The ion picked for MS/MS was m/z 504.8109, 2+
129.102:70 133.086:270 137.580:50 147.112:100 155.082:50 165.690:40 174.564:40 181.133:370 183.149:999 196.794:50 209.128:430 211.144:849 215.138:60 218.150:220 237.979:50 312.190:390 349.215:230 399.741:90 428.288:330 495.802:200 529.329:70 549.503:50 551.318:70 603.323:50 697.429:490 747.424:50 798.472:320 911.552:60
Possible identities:
1) PLTPATPIAK (prob. 90%)
Mods: none; Monoisotopic mass: 1007.6015 Da; Mass error: +5.7 ppm; Share of listed intensity explained: 75%; Bonds covered: 7 of 9; From protein: Immunoglobulin G-binding protein G (spg, P06654); Position in protein: 376-385; Species: Streptococcus sp.; Observed mass: 1007.607 Da; Termini: one end was not made by the enzyme
Marked peaks:
y1-H2O: 129.10
y1: 147.11
a2: 183.15
b2: 211.14
int. LT: 215.14
y2: 218.15
b3: 312.19
y7++: 349.22
y8++: 399.74
y4: 428.29
prec-H2O++: 495.80
y5: 529.33
int. PATPIA: 551.32
y7: 697.43
y8: 798.47
y9: 911.55

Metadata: The sample is from Mus musculus. The sample: material: brain. The peptides come from proteins digested with trypsin. Data acquired on Q Exactive.